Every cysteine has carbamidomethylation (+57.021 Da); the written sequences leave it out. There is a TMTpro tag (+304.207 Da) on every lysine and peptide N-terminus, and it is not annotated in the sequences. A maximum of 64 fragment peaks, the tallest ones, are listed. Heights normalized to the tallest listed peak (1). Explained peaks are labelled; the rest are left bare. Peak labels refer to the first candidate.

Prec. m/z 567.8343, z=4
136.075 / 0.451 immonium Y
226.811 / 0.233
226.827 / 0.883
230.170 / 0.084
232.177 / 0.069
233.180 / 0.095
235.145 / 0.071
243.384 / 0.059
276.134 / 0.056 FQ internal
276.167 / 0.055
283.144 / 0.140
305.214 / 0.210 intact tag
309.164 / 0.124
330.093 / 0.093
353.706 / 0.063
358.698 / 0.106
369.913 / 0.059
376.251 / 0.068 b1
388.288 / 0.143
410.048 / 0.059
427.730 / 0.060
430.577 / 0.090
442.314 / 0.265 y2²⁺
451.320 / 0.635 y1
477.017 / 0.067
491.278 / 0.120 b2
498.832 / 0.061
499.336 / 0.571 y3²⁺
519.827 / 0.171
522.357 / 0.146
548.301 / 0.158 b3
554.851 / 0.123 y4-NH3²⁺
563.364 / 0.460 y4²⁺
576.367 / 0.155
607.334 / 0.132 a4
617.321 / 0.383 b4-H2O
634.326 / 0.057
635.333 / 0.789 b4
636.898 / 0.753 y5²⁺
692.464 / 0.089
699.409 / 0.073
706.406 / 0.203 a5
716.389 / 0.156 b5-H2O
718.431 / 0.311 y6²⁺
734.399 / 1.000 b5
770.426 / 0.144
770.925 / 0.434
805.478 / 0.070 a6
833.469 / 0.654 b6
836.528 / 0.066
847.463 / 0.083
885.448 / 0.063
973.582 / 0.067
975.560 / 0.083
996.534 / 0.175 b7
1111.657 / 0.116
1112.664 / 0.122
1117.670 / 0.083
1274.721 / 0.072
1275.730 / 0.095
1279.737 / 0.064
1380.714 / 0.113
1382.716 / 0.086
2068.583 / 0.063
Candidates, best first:
* ADGSVVYFQNKK (confidence 0.99)
Chemical formula: C85[13C]21H169N19[15N]6O28
Monoisotopic mass: 2267.3096 Da
Precursor mass error: -0.6 ppm
Backbone bonds with an ion: 11 of 11
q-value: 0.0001
Precursor neutral mass: 2267.308 Da
Residues the ladder does not order: none

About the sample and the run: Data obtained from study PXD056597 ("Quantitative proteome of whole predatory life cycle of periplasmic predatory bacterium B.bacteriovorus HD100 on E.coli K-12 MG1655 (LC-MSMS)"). Sample species: Bdellovibrio bacteriovorus HD100. Peptides were produced with trypsin as the protease. The mass spectrometer used for acquisition was Orbitrap Fusion Lumos.